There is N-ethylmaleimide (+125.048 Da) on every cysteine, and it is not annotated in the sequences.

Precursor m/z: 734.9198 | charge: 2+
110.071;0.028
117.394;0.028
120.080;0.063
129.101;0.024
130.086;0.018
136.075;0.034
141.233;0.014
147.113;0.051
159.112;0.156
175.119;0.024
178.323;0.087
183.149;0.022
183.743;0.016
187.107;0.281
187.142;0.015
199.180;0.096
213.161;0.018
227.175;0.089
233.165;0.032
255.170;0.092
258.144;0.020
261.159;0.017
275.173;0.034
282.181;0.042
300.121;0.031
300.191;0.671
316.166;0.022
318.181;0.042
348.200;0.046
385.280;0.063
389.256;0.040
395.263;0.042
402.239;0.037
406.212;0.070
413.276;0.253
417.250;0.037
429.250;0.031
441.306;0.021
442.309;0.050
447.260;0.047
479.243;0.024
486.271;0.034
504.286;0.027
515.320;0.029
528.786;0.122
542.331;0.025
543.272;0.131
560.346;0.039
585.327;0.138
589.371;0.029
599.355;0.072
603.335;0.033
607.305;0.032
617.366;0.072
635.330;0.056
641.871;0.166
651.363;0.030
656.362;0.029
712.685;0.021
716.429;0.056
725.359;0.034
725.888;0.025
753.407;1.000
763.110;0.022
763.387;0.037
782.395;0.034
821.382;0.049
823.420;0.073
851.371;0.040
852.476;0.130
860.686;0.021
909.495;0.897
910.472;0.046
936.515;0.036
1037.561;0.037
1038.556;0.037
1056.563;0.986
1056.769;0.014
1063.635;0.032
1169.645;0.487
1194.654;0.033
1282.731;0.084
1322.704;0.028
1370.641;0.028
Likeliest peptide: SVILFGVPLHMQK - 99%
Molecular formula: C69H113N17O16S
Calculated mass: 1467.8272 Da
Error: -1.5 ppm
Explained intensity: 82%
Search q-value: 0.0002
Precursor neutral mass: 1467.825 Da
Residues the ladder does not order: S1-V2
Peaks accounted for:
110.07 immonium H
120.08 immonium F
129.10 y1-H2O
130.09 y1-NH3
147.11 y1
159.11 a2
187.11 b2
199.18 int(IL-CO)
213.16 int(VI)
227.18 int(IL)
233.17 int(LF-CO)
258.14 y2-NH3
261.16 int(LF)
275.17 y2
282.18 b3-H2O
300.19 b3
318.18 int(LFG)
348.20 int(PLH)
385.28 a4
395.26 b4-H2O
406.21 y3
413.28 b4
417.25 int(LFGV)
479.24 int(PLHM)
528.79 y9^2
542.33 b5-H2O
543.27 y4
560.35 b5
585.33 y10^2
589.37 a6
599.36 b6-H2O
607.31 int(PLHMQ)
617.37 b6
641.87 y11^2
656.36 y5
716.43 b7
753.41 y6
852.48 y7
909.50 y8
1056.56 y9
1063.64 b10
1169.65 y10
1282.73 y11

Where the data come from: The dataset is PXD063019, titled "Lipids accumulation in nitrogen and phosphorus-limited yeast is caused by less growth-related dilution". Organisms in this study: Yarrowia lipolytica and Rhodotorula toruloides. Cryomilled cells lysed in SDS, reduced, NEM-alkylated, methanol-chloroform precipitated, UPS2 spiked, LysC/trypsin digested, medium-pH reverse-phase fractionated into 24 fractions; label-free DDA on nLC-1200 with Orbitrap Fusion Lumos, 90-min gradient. Sample conditions: strain: IFO0880; material: cells; method: label-free data-dependent acquisition, Orbitrap Fusion Lumos. Proteolysis: trypsin. Fragmentation was carried out by HCD.